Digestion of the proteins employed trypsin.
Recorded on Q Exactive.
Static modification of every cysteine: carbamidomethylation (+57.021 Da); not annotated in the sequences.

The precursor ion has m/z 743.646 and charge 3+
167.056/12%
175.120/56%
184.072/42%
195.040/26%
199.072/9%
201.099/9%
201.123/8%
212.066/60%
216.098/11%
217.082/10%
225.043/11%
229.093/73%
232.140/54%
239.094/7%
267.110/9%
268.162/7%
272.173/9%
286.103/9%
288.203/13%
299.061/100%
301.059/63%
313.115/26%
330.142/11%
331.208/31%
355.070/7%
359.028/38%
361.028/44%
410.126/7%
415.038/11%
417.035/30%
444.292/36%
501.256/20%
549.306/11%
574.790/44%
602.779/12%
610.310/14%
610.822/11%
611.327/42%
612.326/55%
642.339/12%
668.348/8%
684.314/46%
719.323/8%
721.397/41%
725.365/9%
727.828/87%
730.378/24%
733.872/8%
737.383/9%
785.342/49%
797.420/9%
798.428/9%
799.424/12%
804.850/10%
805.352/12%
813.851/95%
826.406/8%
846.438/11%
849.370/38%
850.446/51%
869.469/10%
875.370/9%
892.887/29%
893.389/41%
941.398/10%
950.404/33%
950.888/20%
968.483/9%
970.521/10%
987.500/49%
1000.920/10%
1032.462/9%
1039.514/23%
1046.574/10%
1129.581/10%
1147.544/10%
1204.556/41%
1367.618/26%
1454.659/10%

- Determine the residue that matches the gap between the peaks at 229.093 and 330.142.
  A difference of 101.049 is observed; it matches threonine (T), residue mass 101.048.

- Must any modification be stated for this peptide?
  Yes, as follows: deamidation on N8.

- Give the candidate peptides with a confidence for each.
  1. NNTDSAGN(+0.98)SYGCHENYLVGR (99%)

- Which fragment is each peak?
  m/z 175.120: y1
m/z 232.140: y2
m/z 331.208: y3
m/z 444.292: y4
m/z 721.397: y6
m/z 850.446: y7
m/z 987.500: y8
m/z 1147.544: y9
m/z 1204.556: y10
m/z 602.779: y10(2+)
m/z 1367.618: y11
m/z 684.314: y11(2+)
m/z 1454.659: y12
m/z 727.828: y12(2+)
m/z 785.342: y13(2+)
m/z 813.851: y14(2+)
m/z 849.370: y15(2+)
m/z 892.887: y16(2+)
m/z 950.404: y17(2+)
m/z 1000.920: y18(2+)
m/z 229.093: b2
m/z 330.142: b3
m/z 719.323: y12-NH3(2+)
m/z 804.850: y14-H2O(2+)
m/z 805.352: y14-NH3(2+)
m/z 941.398: y17-H2O(2+)
m/z 212.066: b2-NH3
m/z 313.115: b3-NH3
m/z 201.099: a2
m/z 199.072: internal TD-H2O
m/z 216.098: internal NT
m/z 217.082: internal TD
m/z 267.110: internal HE
m/z 893.389: y16(2+) 13C

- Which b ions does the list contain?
  b2 and b3.

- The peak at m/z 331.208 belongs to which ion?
  m/z: 331.208 | Ion: y3 | Description: the last 3 residues (VGR), charge 1+

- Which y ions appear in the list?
  y1, y2, y3, y4, y6, y7, y8, y9, y10, y11, y12, y13, y14, y15, y16, y17 and y18.

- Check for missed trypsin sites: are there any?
  No missed sites.